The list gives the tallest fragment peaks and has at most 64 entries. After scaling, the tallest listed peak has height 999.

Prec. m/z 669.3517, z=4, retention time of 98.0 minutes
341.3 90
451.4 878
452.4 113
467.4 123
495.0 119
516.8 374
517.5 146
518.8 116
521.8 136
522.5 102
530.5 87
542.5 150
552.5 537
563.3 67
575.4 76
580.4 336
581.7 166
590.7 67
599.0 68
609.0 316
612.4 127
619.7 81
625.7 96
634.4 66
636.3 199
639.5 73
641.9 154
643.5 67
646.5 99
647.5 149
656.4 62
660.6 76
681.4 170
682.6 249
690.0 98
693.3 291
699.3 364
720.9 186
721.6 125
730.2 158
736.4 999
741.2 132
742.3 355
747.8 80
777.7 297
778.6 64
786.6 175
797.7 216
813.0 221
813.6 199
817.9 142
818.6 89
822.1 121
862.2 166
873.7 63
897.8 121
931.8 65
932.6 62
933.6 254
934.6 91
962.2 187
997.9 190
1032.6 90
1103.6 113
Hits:
* (+304.21)-VLEDGDVAIM(+15.99)MVEAEATEK(+304.21) - 90%
* (+304.21)-VLEDGDVAIMM(+15.99)VEAEATEK(+304.21) - 10%
Chemical formula: C102[13C]14H194N22[15N]4O40S2 | From protein: Polyribonucleotide nucleotidyltransferase (pnp, A0A5P2DPI5) | Location: 190-208
Peak assignments (top candidate): 451.4 is y1, 552.5 is b8 2+, 516.8 is b7 2+, 580.4 is y2, 609.0 is b9 2+, 933.6 is b6, 682.6 is b10 2+, 797.7 is b12 2+, 997.9 is b16 2+, 962.2 is b15 2+, 786.6 is y11 2+, 681.4 is y3, 862.2 is b13 2+, 730.2 is y10 2+, 517.5 is b2, 822.1 is y12 2+, 897.8 is b14 2+, 452.4 is y1 13C, 1103.6 is b8, 646.5 is b3, 934.6 is b6 13C, 1032.6 is b7, 341.3 is y3 2+, 818.6 is b5, 563.3 is y2-NH3, 656.4 is y9 2+

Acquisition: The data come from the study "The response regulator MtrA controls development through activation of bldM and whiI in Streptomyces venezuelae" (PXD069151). The sample derives from Streptomyces venezuelae. Mycelium from 5-day agar colonies lysed (SDS, French press, boiling), methanol/chloroform precipitated, trypsin digested, TMT16plex (12 channels) labelled, pooled, high-pH reversed-phase fractionated, analysed on Orbitrap Eclipse with RTS. Experimental condition: strain: NRRL B-65442; material: mycelium from agar colonies; time: 5 days; mixed channels: wild type and mtrA deletion, each on MYM agar and R2YE agar; genome: NZ_CP018074.1. The digesting enzyme was trypsin. Mass spectrometer Orbitrap Eclipse, fragmentation CID. Fragment masses are of low resolution, good to about 0.5 m/z.